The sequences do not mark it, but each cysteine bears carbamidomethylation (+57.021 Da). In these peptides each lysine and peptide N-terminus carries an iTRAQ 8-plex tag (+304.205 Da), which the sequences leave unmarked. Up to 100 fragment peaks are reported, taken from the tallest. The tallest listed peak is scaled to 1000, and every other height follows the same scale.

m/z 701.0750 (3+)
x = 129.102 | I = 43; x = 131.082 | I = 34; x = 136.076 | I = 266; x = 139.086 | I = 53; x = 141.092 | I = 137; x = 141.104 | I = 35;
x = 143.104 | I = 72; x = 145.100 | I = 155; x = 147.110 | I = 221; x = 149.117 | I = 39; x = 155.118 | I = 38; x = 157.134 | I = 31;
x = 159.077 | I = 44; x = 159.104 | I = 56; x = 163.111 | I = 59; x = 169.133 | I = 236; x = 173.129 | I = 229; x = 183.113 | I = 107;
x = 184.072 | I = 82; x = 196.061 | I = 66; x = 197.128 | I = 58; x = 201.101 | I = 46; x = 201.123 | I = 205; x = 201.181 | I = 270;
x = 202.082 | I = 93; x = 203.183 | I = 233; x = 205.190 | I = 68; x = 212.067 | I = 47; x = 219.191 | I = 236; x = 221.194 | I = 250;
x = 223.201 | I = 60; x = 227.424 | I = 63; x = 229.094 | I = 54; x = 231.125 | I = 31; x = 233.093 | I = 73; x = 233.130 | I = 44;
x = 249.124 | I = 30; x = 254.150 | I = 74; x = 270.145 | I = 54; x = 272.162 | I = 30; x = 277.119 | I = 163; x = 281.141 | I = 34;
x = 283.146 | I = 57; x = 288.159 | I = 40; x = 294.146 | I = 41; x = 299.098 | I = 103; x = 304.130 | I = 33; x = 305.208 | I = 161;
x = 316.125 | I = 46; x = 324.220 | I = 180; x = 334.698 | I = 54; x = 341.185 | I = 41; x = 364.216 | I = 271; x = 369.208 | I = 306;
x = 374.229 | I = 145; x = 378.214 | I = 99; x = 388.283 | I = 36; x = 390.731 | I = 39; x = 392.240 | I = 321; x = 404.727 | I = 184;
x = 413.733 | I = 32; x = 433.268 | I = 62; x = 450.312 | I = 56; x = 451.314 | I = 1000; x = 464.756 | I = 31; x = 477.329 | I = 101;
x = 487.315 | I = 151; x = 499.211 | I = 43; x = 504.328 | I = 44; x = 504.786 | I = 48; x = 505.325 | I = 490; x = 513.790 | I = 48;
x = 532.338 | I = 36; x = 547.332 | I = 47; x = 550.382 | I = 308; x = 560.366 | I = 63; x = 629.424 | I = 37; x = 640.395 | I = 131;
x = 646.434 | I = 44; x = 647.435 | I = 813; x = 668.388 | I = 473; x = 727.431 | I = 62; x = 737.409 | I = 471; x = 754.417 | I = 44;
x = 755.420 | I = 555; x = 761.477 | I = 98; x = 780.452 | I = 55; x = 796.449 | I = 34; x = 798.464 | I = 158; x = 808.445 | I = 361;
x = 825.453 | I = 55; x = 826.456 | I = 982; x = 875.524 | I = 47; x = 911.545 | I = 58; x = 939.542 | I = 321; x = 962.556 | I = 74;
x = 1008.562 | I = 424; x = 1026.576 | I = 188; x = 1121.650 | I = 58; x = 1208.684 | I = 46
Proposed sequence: SLYSAISLSNNPVK
How sure: high, 99%
Runners-up: none
PTMs: only the fixed ones | Precursor error: -0.4 ppm | Share of listed intensity explained: 65% | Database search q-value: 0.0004 | Precursor neutral mass: 2100.203 Da | Residues whose order the peaks leave open: none
Fragment assignments: 131.082 (SA-CO internal), 136.076 (immonium Y), 159.077 (SA internal), 169.133 (PV-CO internal), 173.129 (IS-CO internal), 183.113 (IS-H2O internal), 184.072 (SN-H2O internal), 197.128 (PV internal), 201.123 (IS internal), 202.082 (SN internal), 229.094 (NN internal), 305.208 (tag ion), 316.125 (SNN internal), 324.220 (y3++), 392.240 (b1), 451.314 (y1), 477.329 (a2), 487.315 (b2-H2O), 505.325 (b2), 550.382 (y2), 629.424 (y3-H2O), 640.395 (a3), 647.435 (y3), 668.388 (b3), 737.409 (b4-H2O), 755.420 (b4), 761.477 (y4), 798.464 (a5), 808.445 (b5-H2O), 826.456 (b5), 875.524 (y5), 911.545 (a6), 939.542 (b6), 962.556 (y6), 1008.562 (b7-H2O), 1026.576 (b7), 1121.650 (b8-H2O), 1208.684 (b9-H2O)

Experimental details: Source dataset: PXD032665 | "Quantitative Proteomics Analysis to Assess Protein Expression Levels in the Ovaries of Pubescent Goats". The biological material was derived from Capra hircus. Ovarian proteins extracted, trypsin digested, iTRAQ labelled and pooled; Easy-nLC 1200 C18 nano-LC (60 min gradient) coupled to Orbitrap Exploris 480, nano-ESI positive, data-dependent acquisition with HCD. Conditions of this sample: strain: Anhui white goat; material: ovary; itraq mix: prepubertal and pubertal ovaries. Proteins were cut into peptides with trypsin.